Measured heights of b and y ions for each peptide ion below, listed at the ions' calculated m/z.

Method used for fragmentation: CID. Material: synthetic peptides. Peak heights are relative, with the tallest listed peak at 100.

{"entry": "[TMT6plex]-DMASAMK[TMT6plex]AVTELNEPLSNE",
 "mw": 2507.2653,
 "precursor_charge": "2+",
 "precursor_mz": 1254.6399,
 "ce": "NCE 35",
 "mz": [476.238,547.275,559.272,634.307,682.378,688.315,705.344,732.901,797.423,802.358,836.384,836.951,853.965,902.472,910.986,915.442,937.990,975.507,981.506,1017.025,1024.034,1044.484,1082.545,1124.092,1145.532,1181.113,1193.642,1264.679,1315.638,1363.748,1464.796,1593.838,1672.896,1706.922,1803.936,1820.965,1874.973,1950.008,1962.005],
 "relInt": [4,8,33,5,9,5,8,5,21,4,8,5,5,3,11,7,2,100,3,4,5,3,15,15,7,5,20,9,1,22,8,11,2,7,2,4,2,10,1],
 "assignment": ["b2","b3","y5","b4","b9^2+","y6","b5","b10^2+","b11^2+","y7","b6","y13^2+","b12^2+","y14^2+","b13^2+","y8","y15^2+","b14^2+","y16^2+","y17^2+","b15^2+","y9","y18^2+","b17^2+","y10","b18^2+","b7","b8","y12","b9","b10","b11","y13","b12","y14","b13","y15","b14","y16"]}

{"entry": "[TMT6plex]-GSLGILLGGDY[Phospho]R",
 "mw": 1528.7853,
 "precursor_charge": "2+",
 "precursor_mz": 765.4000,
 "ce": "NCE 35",
 "mz": [287.192,374.224,418.149,487.308,533.176,544.329,590.197,622.308,647.219,657.413,760.303,770.497,873.387,883.581,940.603,986.471,997.624,1043.492,1112.651,1156.576,1243.608,1355.681],
 "relInt": [4,8,91,10,2,22,11,1,31,42,1,24,21,36,12,5,5,14,100,6,4,5],
 "assignment": ["b1","b2","y2","b3","y3","b4","y4","y11^2+","y5","b5","y6","b6","y7","b7","b8","y8","b9","y9","b10","y10","y11","b11"]}

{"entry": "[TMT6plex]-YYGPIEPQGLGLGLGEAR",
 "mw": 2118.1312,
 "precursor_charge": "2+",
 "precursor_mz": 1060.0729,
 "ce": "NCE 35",
 "mz": [393.234,432.220,556.297,602.326,613.318,710.371,715.410,772.431,823.455,885.515,942.537,952.498,1070.595,1167.648,1177.609,1234.631,1296.691,1347.715,1404.736,1409.775,1506.828,1517.820,1563.849,1574.842,1687.926,1726.912,1873.990,1945.027],
 "relInt": [12,1,20,4,18,3,3,11,20,4,12,64,2,100,7,5,18,8,4,3,29,6,38,2,3,27,7,3],
 "assignment": ["b1","y4","b2","y6","b3","b4","y7","y8","b5","y9","y10","b6","y11","y12","b8","b9","y13","b10","b11","y14","y15","b12","y16","b13","b14","y17","b16","b17"]}

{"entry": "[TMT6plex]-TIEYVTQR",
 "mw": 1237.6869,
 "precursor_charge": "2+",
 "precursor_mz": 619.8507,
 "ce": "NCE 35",
 "mz": [175.119,252.150,303.178,331.218,333.682,404.225,444.302,503.294,573.345,666.357,736.408,795.400,835.476,908.484,936.524,1064.583],
 "relInt": [5,3,15,31,3,9,20,9,96,92,74,40,100,54,40,38],
 "assignment": ["y1","y4^2+","y2","b1","y5^2+","y3","b2","y4","b3","y5","b4","y6","b5","y7","b6","b7"]}

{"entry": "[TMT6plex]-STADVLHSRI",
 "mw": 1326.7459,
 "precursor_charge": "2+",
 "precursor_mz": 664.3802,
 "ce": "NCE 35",
 "mz": [317.202,375.235,418.250,477.266,489.287,506.283,512.294,520.782,598.833,604.314,625.378,703.382,724.446,816.466,839.473,910.510,953.525,1011.558],
 "relInt": [5,2,5,9,5,5,9,7,23,100,9,14,88,26,5,5,5,7],
 "assignment": ["b1","y3","b2","b7^2+","b3","y9^2+","y4","b8^2+","b9^2+","b4","y5","b5","y6","b6","y7","y8","b7","y9"]}

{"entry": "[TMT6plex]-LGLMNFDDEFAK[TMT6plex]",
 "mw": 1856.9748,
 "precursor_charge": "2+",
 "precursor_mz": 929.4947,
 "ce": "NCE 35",
 "mz": [343.254,376.276,400.276,447.313,477.243,513.360,594.381,607.798,644.400,673.318,723.424,729.860,758.443,838.451,905.512,953.478,1020.539,1100.546,1135.566,1214.589,1264.608,1345.630,1411.677,1458.714,1482.714,1515.735],
 "relInt": [33,52,12,9,2,30,19,1,23,4,56,4,45,100,23,15,55,24,55,21,15,17,11,3,14,51],
 "assignment": ["b1","y1","b2","y2","y6^2+","b3","y3","y8^2+","b4","y9^2+","y4","y10^2+","b5","y5","b6","y6","b7","y7","b8","y8","b9","y9","b10","y10","b11","y11"]}

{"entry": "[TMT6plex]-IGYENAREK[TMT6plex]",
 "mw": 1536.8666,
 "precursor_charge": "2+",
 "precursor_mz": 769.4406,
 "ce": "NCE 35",
 "mz": [343.254,376.276,400.276,423.753,505.318,517.285,563.339,569.806,581.806,598.317,661.419,692.382,732.457,806.425,846.500,877.462,975.542,1033.563,1138.605,1162.605,1195.627],
 "relInt": [28,62,23,13,23,13,26,8,18,13,21,92,38,18,51,8,15,15,18,33,100],
 "assignment": ["b1","y1","b2","y5^2+","y2","b7^2+","b3","y7^2+","b8^2+","y8^2+","y3","b4","y4","b5","y5","b6","y6","b7","y7","b8","y8"]}

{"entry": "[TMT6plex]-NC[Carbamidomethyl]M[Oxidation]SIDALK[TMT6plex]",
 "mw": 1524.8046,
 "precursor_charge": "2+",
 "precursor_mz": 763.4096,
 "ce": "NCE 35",
 "mz": [376.276,560.397,675.424,966.422,1150.543],
 "relInt": [22,100,11,56,11],
 "assignment": ["y1","y3","y4","b6","b8"]}

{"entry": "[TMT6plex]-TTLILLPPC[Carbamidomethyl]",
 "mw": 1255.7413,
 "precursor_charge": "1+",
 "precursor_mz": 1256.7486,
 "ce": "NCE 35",
 "mz": [545.350,658.434,771.518,884.602,981.655,1078.707],
 "relInt": [6,9,38,100,1,1],
 "assignment": ["b3","b4","b5","b6","b7","b8"]}

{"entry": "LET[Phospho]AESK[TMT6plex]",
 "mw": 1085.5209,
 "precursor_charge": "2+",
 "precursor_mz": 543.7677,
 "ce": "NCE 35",
 "mz": [376.276,463.308,495.185,592.350,624.228,663.387],
 "relInt": [5,7,100,3,2,1],
 "assignment": ["y1","y2","b4","y3","b5","y4"]}

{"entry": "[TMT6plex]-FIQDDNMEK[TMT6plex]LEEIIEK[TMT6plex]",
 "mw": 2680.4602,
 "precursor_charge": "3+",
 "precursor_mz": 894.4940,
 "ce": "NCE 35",
 "mz": [376.276,377.239,430.768,490.323,505.318,618.381,730.460,731.486,733.408,790.413,794.982,846.955,848.435,860.529,911.477,917.523,962.478,975.037,975.998,989.572,1032.540,1089.082,1093.519,1096.580,1102.656,1153.122,1222.561,1459.914,1579.819,1588.956,1692.903,1719.997,1949.067,1950.988],
 "relInt": [40,31,1,30,34,65,52,48,74,43,12,33,83,59,70,58,29,100,89,37,55,37,9,31,22,88,21,7,1,2,1,1,1,2],
 "assignment": ["y1","b1","y5^2+","b2","y2","b3","y8^2+","y4","b4","b9^2+","y9^2+","b10^2+","b5","y5","b11^2+","y11^2+","b6","y12^2+","b12^2+","y6","b13^2+","b14^2+","b7","y14^2+","y7","y15^2+","b8","y8","b9","y9","b10","y10","y12","b12"]}

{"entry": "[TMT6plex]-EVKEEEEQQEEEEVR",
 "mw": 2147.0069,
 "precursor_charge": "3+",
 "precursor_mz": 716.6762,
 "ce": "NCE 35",
 "mz": [274.187,331.161,358.213,359.213,403.230,422.734,458.281,459.712,487.256,523.741,532.273,551.777,586.376,588.262,615.806,652.784,661.315,679.836,744.357,790.358,808.878,844.461,845.874,873.399,895.408,918.416,937.921,973.504,987.455,1046.475,1102.547,1175.517,1230.605,1304.560],
 "relInt": [55,7,7,14,31,14,48,17,41,14,45,38,28,10,45,62,100,93,41,93,31,28,31,41,3,76,45,28,38,38,21,24,10,10],
 "assignment": ["y2","y5^2+","b4^2+","b1","y3","b5^2+","b2","y7^2+","b6^2+","y8^2+","y4","b7^2+","b3","y9^2+","b8^2+","y10^2+","y5","b9^2+","b10^2+","y6","b11^2+","b5","y13^2+","b12^2+","y14^2+","y7","b13^2+","b6","b14^2+","y8","b7","y9","b8","y10"]}

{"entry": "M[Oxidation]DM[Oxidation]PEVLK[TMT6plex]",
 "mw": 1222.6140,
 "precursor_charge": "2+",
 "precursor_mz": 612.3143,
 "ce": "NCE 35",
 "mz": [263.070,376.276,407.765,410.105,481.283,489.360,507.158,538.797,588.428,636.200,717.471,735.269,814.524,848.353,961.559],
 "relInt": [13,33,3,40,22,49,1,3,16,8,8,22,100,15,3],
 "assignment": ["b2","y1","y5^2+","b3","y6^2+","y2","b4","y7^2+","y3","b5","y4","b6","y5","b7","y6"]}

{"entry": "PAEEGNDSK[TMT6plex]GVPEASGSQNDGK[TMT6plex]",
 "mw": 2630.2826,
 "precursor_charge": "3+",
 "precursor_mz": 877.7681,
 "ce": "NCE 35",
 "mz": [298.140,331.687,376.276,427.182,433.297,484.204,511.259,546.778,548.324,579.285,598.247,607.796,611.299,657.330,659.825,662.367,705.857,709.360,713.274,737.870,770.378,790.426,800.306,805.897,849.413,916.499,921.439,934.479,960.015,985.469,1017.529,1021.511,1042.490,1074.550,1092.548,1100.004,1103.061,1128.514,1157.564,1167.582,1214.585,1221.591,1232.104,1267.622,1313.653,1318.644,1417.712,1474.734,1539.749,1610.786],
 "relInt": [8,1,3,12,40,2,1,2,9,10,4,11,2,76,100,19,6,3,17,5,15,9,9,22,21,2,6,16,38,14,11,22,4,10,22,34,11,6,5,8,2,4,7,3,51,87,1,3,1,1],
 "assignment": ["b3","y4^2+","y1","b4","y2","b5","y8^2+","y9^2+","y3","b9^2+","b6","b10^2+","y10^2+","b11^2+","y11^2+","y4","b12^2+","y12^2+","b7","y13^2+","b13^2+","y5","b8","b14^2+","b15^2+","y14^2+","b17^2+","y7","y15^2+","b18^2+","y16^2+","y8","b19^2+","y17^2+","y9","b20^2+","y18^2+","b21^2+","b9","y19^2+","b10","y10","y20^2+","y21^2+","b11","y11","y12","y13","b13","b14"]}